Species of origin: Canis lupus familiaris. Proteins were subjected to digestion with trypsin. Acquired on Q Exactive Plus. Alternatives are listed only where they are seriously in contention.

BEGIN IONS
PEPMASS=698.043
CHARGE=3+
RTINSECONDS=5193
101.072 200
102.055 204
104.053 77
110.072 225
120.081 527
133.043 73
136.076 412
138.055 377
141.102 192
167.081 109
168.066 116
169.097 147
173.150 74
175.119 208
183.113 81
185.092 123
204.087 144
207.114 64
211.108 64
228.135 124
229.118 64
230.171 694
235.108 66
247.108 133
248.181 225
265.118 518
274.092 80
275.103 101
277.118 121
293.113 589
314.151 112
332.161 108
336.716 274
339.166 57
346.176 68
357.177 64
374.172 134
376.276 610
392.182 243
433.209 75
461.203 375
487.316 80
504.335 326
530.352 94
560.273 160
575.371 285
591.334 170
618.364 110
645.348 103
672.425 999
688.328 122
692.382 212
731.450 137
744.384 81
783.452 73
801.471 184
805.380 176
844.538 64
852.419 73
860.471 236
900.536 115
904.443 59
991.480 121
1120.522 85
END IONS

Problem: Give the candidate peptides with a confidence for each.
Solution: EYVLPSFEVQVEPAQK(+229.16)
Match confidence: 99%

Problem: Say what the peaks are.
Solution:
y1 +K(+229.16)	376.276
y2 +Q	504.335
y3 +A	575.371
y4 +P	672.425
y4^2	336.716
y5 +E	801.471
y6 +V	900.536
b2 +EY	293.113
b3 +V	392.182
y5-H2O	783.452
b2-H2O	275.103
b3-H2O	374.172
a1	102.055
a2	265.118
internal PA-CO	141.102
internal PS-H2O	167.081
internal PA	169.097
internal PS	185.092
internal SF-CO	207.114
internal EV-H2O	211.108
internal VQ	228.135
internal EV	229.118
internal SF	235.108
internal FE	277.118
internal PSF-H2O	314.151
internal PSF	332.161
internal EVQ-H2O	339.166
internal EVQ	357.177
internal PSFE	461.203
internal PSFEV	560.273
internal PSFEVQ	688.328
imm. Q	101.072
imm. F	120.081
imm. Y	136.076
whole tag	230.171

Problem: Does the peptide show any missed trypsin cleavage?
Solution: No missed cleavages.